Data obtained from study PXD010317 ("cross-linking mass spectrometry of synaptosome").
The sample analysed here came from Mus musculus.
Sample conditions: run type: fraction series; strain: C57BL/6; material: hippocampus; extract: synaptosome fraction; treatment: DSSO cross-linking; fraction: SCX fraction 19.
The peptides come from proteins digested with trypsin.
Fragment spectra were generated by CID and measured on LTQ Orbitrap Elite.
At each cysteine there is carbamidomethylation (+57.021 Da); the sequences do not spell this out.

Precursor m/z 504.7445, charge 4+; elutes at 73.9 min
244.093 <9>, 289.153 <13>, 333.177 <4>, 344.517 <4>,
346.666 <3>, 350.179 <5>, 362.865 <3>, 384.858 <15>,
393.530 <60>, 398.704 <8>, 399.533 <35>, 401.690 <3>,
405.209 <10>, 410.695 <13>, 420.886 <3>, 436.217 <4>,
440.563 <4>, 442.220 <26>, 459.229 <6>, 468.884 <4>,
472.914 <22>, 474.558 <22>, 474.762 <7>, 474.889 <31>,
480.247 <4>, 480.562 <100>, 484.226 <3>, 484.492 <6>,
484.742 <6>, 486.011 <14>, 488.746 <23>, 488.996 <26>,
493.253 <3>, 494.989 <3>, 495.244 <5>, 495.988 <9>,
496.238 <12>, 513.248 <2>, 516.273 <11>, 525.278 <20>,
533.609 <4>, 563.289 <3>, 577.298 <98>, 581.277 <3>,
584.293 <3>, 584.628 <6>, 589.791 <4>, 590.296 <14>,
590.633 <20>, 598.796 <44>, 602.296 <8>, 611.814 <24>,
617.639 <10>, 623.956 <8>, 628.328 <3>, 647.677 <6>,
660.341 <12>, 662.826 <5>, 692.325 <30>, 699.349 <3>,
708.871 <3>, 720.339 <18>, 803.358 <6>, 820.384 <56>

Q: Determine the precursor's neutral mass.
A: From (m/z − 1.00728) × 4 we get 2014.949 Da.

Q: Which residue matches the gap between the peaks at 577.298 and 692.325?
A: Measured gap 115.027 versus residue mass 115.027: a match to aspartate (D).

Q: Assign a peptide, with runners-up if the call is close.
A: DRLHLQGQTM[+15.9949]QDPFGEK
Estimated confidence: 0.99

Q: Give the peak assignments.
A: int(QD) (244.093), y5(2+) (289.153), y3 (333.177), y6(2+) (346.666), b10(3+) (399.533), y7-H2O(2+) (401.690), y7(2+) (410.695), b11(3+) (442.220), y4 (480.247), b12(3+) (480.562), precursor-CH4SO(4+) (488.746), precursor-CH4SO(4+) 13C (488.996), b9-H2O(2+) (516.273), b9(2+) (525.278), y5 (577.298), b10-H2O(2+) (589.791), b10(2+) (598.796), b16(3+) (623.956), b11(2+) (662.826), y6 (692.325), b12(2+) (720.339), y7-NH3 (803.358), y7 (820.384)

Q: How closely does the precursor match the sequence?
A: Theory gives m/z 504.7455; the error is then -2.1 ppm.

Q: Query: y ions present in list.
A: y3, y4, y5, y6 and y7.

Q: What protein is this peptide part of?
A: Ubiquitin-conjugating enzyme E2 Z (Ube2z, Q3UE37), residues 290 to 306.